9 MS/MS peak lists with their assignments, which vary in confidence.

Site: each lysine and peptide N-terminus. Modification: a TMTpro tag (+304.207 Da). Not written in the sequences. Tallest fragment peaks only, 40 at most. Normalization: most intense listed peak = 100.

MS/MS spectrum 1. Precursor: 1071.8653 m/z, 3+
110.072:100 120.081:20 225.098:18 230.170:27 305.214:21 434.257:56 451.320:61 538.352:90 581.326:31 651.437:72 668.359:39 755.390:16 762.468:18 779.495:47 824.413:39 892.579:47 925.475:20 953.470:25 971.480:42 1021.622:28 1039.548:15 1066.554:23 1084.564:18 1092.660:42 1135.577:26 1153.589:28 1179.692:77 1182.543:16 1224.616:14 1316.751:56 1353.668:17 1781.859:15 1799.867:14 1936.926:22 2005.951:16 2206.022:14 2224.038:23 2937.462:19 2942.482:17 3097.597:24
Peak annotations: immonium H (110.072); immonium F (120.081); HS internal (225.098); intact tag (305.214); b1+ (434.257); y1+ (451.320); y2+ (538.352); b2+ (581.326); y3+ (651.437); b3+ (668.359); b4+ (755.390); y4-NH3+ (762.468); y4+ (779.495); b5-H3PO4+ (824.413); y5+ (892.579); b6-H3PO4+ (971.480); y6+ (1021.622); b7-H3PO4+ (1084.564); y7+ (1092.660); y8+ (1179.692); b7+ (1182.543); y9+ (1316.751); b14-H3PO4+ (1799.867); b15-H3PO4+ (1936.926); b18-H3PO4+ (2224.038)
Peptide call: EFSSS[Phospho]FLSAEEEGLHSAELQLSK (confident, 98%)
Modifications: phosphorylation on S5; Precursor neutral mass: 3212.574 Da

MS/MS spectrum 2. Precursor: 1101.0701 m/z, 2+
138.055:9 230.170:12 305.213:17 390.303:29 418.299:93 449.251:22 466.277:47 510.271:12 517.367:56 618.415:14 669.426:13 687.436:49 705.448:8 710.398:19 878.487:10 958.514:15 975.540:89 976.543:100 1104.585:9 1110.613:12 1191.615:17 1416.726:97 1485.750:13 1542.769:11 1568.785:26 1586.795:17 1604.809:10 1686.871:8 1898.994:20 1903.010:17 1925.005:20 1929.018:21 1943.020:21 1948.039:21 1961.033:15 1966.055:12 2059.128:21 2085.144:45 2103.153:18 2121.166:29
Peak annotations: intact tag (305.213); a1+ (390.303); b1+ (418.299); y4-NH3+ (449.251); y4+ (466.277); PPAPF internal (510.271); b2+ (517.367); b3+ (618.415); b4-H3PO4+ (687.436); y6+ (710.398); y8+ (878.487); y9-NH3+ (958.514); y9+ (975.540); y9+ isotope (976.543); y10+ (1104.585); y11+ (1191.615); y13+ (1416.726); y14-H3PO4+ (1485.750); y15-H3PO4+ (1586.795)
Peptide call: LVTS[Phospho]PQSEPPAPFPPPR (confident, 99%)
Modifications: phosphorylation on S4; Precursor neutral mass: 2200.126 Da

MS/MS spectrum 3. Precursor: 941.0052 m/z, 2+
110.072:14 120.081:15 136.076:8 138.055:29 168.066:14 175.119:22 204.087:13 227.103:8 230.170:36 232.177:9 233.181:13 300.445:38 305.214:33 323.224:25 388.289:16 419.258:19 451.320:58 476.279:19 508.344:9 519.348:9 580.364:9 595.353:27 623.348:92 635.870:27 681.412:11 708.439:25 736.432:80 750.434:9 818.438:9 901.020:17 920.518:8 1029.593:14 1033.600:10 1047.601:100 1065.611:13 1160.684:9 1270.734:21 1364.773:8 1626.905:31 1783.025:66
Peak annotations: immonium F (120.081); intact tag (305.214); b1+ (419.258); y1+ (451.320); b2+ (476.279); y2+ (580.364); a3+ (595.353); b3+ (623.348); y3+ (681.412); a4+ (708.439); b4+ (736.432); y4-H3PO4+ (750.434); b6+ (920.518); b7+ (1033.600); y7-H3PO4+ (1047.601); y8-H3PO4+ (1160.684); y10-H3PO4+ (1364.773)
Peptide call: NGFLPSLS[Phospho]TEK (confident, 98%)
Modifications: phosphorylation on S8; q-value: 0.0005; Precursor neutral mass: 1879.996 Da

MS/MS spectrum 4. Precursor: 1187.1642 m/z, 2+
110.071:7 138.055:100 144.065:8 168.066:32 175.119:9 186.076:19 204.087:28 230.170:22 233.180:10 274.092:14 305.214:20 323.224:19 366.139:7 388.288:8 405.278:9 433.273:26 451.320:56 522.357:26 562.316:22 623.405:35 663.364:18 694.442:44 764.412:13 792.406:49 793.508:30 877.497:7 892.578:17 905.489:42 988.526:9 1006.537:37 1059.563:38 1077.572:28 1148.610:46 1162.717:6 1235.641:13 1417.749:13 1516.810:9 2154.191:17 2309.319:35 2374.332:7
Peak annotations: intact tag (305.214); a1+ (405.278); b1+ (433.273); y1+ (451.320); y2+ (522.357); b2+ (562.316); y3+ (623.405); b3+ (663.364); y4+ (694.442); a4+ (764.412); b4+ (792.406); y5+ (793.508); a5+ (877.497); y6+ (892.578); b5+ (905.489); b6-H2O+ (988.526); b6+ (1006.537); b7-H2O+ (1059.563); b7+ (1077.572); b8+ (1148.610); b9+ (1235.641); b11-CH4SO+ (1417.749); b12-CH4SO+ (1516.810)
Peptide call: QETEITAASM[Oxidation]VVVATAK (confident, 99%)
Modifications: oxidation on M10; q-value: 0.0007; Precursor neutral mass: 2372.314 Da

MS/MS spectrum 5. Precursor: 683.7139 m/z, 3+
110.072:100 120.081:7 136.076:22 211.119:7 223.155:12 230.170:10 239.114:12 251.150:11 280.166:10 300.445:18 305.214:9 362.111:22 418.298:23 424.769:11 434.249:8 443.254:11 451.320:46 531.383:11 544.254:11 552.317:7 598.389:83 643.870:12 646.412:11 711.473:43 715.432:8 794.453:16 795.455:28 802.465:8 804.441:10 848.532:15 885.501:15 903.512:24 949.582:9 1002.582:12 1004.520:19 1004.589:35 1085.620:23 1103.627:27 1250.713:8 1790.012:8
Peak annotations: immonium H (110.072); immonium F (120.081); TH-CO internal (211.119); HL-CO internal (223.155); TH internal (239.114); HL internal (251.150); intact tag (305.214); b1+ (418.298); y4++ (424.769); y1+ (451.320); b2+ (531.383); y2+ (598.389); b3+ (646.412); y3+ (711.473); b4-H3PO4+ (715.432); b5-H3PO4+ (802.465); y4+ (848.532); b6-H3PO4+ (903.512); y5+ (949.582); b7-H3PO4+ (1002.582); b8-H3PO4+ (1103.627)
Peptide call: LLDS[Phospho]STVTHLFK (likely, 70%); LLDSS[Phospho]TVTHLFK (unlikely, 20%); LLDSST[Phospho]VTHLFK (unlikely, 10%)
Too few site-determining ions to place the modification firmly.
Precursor neutral mass: 2048.120 Da

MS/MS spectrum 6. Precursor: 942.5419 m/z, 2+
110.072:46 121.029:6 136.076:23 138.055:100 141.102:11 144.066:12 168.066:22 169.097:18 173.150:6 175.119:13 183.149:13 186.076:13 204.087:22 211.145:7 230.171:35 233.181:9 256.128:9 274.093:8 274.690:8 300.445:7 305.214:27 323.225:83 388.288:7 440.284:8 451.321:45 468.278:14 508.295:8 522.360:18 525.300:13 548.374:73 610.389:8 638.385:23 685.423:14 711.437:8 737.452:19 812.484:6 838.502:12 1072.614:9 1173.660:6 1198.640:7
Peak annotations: immonium Y (136.076); intact tag (305.214); a1+ (440.284); y1+ (451.321); b1+ (468.278); b2+ (525.300); y2+ (548.374); a3+ (610.389); b3+ (638.385); y3+ (711.437); b4+ (737.452); y4+ (812.484); b5+ (838.502); b8+ (1173.660)
Peptide call: YGLVTYATYPK (confident, 99%)
Modifications: only the fixed ones; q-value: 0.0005; Precursor neutral mass: 1883.069 Da

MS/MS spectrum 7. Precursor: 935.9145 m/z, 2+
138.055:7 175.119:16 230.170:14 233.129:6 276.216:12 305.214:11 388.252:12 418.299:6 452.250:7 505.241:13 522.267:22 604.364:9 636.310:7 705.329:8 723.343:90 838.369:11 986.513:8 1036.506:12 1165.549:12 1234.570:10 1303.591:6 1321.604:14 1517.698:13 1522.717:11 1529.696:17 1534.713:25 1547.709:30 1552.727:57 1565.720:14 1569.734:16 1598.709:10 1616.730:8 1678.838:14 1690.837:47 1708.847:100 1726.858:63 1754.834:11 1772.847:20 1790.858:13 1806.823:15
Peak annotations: y1+ (175.119); intact tag (305.214); b1+ (452.250); y4-NH3+ (505.241); y4+ (522.267); y5+ (636.310); y6-H2O+ (705.329); y6+ (723.343); y7+ (838.369); y9+ (1036.506); y10+ (1165.549); y11-H3PO4+ (1234.570); y12-H3PO4+ (1321.604)
Peptide call: M[Oxidation]SS[Phospho]EVVDSNPYSR (likely, 80%); M[Oxidation]S[Phospho]SEVVDSNPYSR (unlikely, 20%)
Too few site-determining ions to place the modification firmly.
Precursor neutral mass: 1869.814 Da

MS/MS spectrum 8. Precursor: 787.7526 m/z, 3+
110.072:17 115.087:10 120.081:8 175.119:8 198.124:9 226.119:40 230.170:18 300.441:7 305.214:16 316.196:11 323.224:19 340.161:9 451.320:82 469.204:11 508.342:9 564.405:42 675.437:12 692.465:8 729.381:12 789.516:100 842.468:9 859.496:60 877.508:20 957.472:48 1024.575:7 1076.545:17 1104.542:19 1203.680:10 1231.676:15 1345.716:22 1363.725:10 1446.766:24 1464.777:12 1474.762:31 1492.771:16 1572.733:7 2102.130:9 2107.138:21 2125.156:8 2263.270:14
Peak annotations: immonium F (120.081); PQ-CO internal (198.124); PQ internal (226.119); intact tag (305.214); b3-H3PO4++ (316.196); PQN internal (340.161); y1+ (451.320); PQNE internal (469.204); y2+ (564.405); y3-NH3+ (675.437); y3+ (692.465); y4+ (789.516); b5-H3PO4+ (859.496); b5+ (957.472); a6+ (1076.545); b6+ (1104.542); b8-H3PO4+ (1231.676); b9-H3PO4+ (1345.716); b10-H3PO4+ (1474.762); b10+ (1572.733)
Peptide call: TRS[Phospho]LDFPQNEPQIK (probable, 85%); T[Phospho]RSLDFPQNEPQIK (unlikely, 15%)
Too few site-determining ions to place the modification firmly.
Modifications: phosphorylation on S3; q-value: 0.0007; Precursor neutral mass: 2360.236 Da

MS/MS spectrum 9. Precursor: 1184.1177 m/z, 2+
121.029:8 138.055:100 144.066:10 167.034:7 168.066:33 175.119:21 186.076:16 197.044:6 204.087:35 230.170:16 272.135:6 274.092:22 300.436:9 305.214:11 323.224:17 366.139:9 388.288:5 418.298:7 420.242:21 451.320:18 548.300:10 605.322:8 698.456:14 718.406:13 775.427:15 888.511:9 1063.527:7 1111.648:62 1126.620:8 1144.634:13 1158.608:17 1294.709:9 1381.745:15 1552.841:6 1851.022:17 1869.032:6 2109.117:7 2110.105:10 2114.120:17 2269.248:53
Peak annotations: y1+ (175.119); intact tag (305.214); b1+ (420.242); b3+ (548.300); b4+ (605.322); y6+ (698.456); b5+ (718.406); b6+ (775.427); b7+ (888.511); y11+ (1111.648); b11-H3PO4+ (1158.608); y14-H3PO4+ (1294.709); y15-H3PO4+ (1381.745)
Peptide call: DGAGLGLSGGS[Phospho]PGASTPVLLTR (probable, 90%)
Modifications: phosphorylation on S11; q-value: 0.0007; Precursor neutral mass: 2366.221 Da

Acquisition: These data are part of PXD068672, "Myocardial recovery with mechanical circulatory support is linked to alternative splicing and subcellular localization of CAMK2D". The sample derives from Homo sapiens. Digested with trypsin. The instrument was Q Exactive HF-X. Processing: isotope clusters collapsed and converted to charge 1; other peaks left as measured.